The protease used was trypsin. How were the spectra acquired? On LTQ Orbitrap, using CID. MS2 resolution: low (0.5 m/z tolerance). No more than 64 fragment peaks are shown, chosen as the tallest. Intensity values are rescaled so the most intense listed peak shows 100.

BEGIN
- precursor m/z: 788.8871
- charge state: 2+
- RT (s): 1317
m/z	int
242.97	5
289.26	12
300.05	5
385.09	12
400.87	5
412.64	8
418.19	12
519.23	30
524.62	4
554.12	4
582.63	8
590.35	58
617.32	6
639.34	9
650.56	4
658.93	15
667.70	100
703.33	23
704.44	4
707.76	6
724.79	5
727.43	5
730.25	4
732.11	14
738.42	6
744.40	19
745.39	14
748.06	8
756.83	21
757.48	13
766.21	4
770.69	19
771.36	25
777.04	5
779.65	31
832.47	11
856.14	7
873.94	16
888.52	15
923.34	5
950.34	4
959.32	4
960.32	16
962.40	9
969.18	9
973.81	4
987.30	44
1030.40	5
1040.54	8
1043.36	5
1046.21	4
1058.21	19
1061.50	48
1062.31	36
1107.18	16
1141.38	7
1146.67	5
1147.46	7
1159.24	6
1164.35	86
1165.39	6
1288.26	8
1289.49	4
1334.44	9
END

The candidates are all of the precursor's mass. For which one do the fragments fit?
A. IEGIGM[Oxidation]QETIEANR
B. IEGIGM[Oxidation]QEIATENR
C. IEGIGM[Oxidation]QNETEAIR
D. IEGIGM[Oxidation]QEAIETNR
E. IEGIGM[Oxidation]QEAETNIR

B, i.e. IEGIGM[Oxidation]QEIATENR.

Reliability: 0.99
Fragment matches: 242.97 (b2); 289.26 (y2); 300.05 (b3); 385.09 (a4); 418.19 (y3); 519.23 (y4); 554.12 (y9++); 582.63 (y10++); 590.35 (y5); 617.32 (b6); 639.34 (y11++); 658.93 (y12-H2O++); 667.70 (y12++); 703.33 (y6); 704.44 (y6 13C); 727.43 (b7-H2O); 732.11 (y13++); 779.65 (precursor-H2O++); 832.47 (y7); 959.32 (a9); 960.32 (y8); 987.30 (b9); 1030.40 (a10); 1040.54 (b10-H2O); 1058.21 (b10); 1107.18 (y9); 1141.38 (b11-H2O); 1147.46 (y10-NH3); 1164.35 (y10); 1165.39 (y10 13C); 1334.44 (y12)